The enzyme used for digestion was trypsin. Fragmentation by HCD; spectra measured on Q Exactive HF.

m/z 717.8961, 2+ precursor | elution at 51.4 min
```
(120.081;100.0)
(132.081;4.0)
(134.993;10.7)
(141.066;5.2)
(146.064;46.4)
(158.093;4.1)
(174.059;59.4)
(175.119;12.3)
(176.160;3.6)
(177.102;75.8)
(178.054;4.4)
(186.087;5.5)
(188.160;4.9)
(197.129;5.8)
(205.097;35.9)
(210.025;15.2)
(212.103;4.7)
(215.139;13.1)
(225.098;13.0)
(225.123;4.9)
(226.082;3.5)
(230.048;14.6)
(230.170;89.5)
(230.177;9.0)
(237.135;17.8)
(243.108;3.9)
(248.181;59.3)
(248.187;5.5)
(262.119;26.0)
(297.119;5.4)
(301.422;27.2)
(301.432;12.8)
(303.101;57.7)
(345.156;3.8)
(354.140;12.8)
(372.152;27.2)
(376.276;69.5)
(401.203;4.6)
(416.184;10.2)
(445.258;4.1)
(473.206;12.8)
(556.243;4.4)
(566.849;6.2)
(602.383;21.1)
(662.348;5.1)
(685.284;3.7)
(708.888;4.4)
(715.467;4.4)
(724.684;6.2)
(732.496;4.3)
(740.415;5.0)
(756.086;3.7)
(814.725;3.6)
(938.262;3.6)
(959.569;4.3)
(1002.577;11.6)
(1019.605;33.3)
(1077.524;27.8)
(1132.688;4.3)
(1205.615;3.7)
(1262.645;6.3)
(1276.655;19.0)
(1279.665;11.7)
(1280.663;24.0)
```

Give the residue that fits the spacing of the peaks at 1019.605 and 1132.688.
It works out to 113.083, which fits leucine or isoleucine (L/I) (residue mass 113.084).

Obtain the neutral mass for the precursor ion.
1433.778 Da; that is (m/z − 1.00728) times 2.

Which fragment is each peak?
| m/z | ion |
|---|---|
| 376.276 | y1 |
| 732.496 | y4 |
| 1019.605 | y7 |
| 1132.688 | y8 |
| 566.849 | y8²⁺ |
| 174.059 | b1 |
| 303.101 | b2 |
| 416.184 | b3 |
| 473.206 | b4 |
| 602.383 | y3-NH3 |
| 715.467 | y4-NH3 |
| 1002.577 | y7-NH3 |
| 556.243 | b5-H2O |
| 685.284 | b6-H2O |
| 146.064 | a1 |
| 708.888 | parent-H2O²⁺ |
| 401.203 | internal-EIGT |
| 230.170 | tag ion |

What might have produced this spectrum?
[Acetyl]-MEIGTEISRK[TMT6plex] - 99%